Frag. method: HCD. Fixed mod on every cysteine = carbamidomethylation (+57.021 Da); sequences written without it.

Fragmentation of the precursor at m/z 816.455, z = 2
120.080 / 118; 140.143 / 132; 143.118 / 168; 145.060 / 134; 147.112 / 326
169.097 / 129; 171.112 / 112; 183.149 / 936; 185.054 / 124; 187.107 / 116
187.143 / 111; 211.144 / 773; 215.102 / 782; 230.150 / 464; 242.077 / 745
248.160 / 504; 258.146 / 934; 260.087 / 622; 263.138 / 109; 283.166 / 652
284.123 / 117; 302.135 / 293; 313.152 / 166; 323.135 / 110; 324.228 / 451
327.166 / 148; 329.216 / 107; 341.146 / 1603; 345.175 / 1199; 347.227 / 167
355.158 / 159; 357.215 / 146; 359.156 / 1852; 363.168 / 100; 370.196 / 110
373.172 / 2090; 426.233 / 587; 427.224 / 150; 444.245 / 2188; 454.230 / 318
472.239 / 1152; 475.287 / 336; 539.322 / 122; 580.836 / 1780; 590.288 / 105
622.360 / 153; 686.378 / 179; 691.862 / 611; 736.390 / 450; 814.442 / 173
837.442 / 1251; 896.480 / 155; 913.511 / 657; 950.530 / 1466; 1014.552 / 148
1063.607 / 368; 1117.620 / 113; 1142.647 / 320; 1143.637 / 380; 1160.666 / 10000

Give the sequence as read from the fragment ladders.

The neutral mass is 1630.895 Da for the 2+ precursor at m/z 816.455.

y series, C-terminal residue first, counted from water plus a proton (19.018):
y1 147.112: +128.094 = K
y2 248.160: +101.048 = T
y3 347.227: +99.067 = V
y4 475.287: +128.060 = Q
y5 622.360: +147.073 = F
y7 837.442: +215.082 = a gap consistent with N + T, or Q + S
y8 950.530: +113.088 = L/I
y9 1063.607: +113.077 = L/I
y10 1160.666: +97.059 = P
From the last y ion up to MH+: 471.24 = a gap (residues unknown)

The b-ion series, read from the N-terminus, with a start of 1.007 (one proton):
b2 215.102: +214.095 = a gap consistent with D + V
b3 302.135: +87.033 = S
b4 359.156: +57.021 = G
b5 472.239: +113.083 = L/I

What the steps support is [214.095]SGLPLL[215.082]FQVTK; they leave the rest open. I and L are not distinguished.

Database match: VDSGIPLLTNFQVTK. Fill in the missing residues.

The gap of 214.095 is VD, calculated 214.095.
The gap of 215.082 is TN, calculated 215.091.
Total: 1630.893 Da calculated, 1630.895 Da from the precursor.

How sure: confident, 99%
Annotated peaks: [(120.080, "imm. F"), (143.118, "internal GI-CO"), (145.060, "internal SG"), (147.112, "y1+"), (171.112, "internal GI"), (183.149, "internal IP-CO"), (187.107, "a2+"), (211.144, "internal IP"), (215.102, "b2+"), (230.150, "y2-H2O+"), (242.077, "internal DSG-H2O"), (248.160, "y2+"), (258.146, "internal SGI"), (260.087, "internal DSG"), (284.123, "b3-H2O+"), (302.135, "b3+"), (324.228, "internal IPL"), (329.216, "y3-H2O+"), (341.146, "b4-H2O+"), (347.227, "y3+"), (359.156, "b4+"), (363.168, "internal TNF"), (373.172, "internal DSGI"), (444.245, "a5+"), (454.230, "b5-H2O+"), (472.239, "b5+"), (475.287, "y4+"), (539.322, "internal PLLTN"), (580.836, "y10++"), (622.360, "y5+"), (837.442, "y7+"), (950.530, "y8+"), (1063.607, "y9+"), (1142.647, "y10-H2O+"), (1143.637, "y10-NH3+"), (1160.666, "y10+")]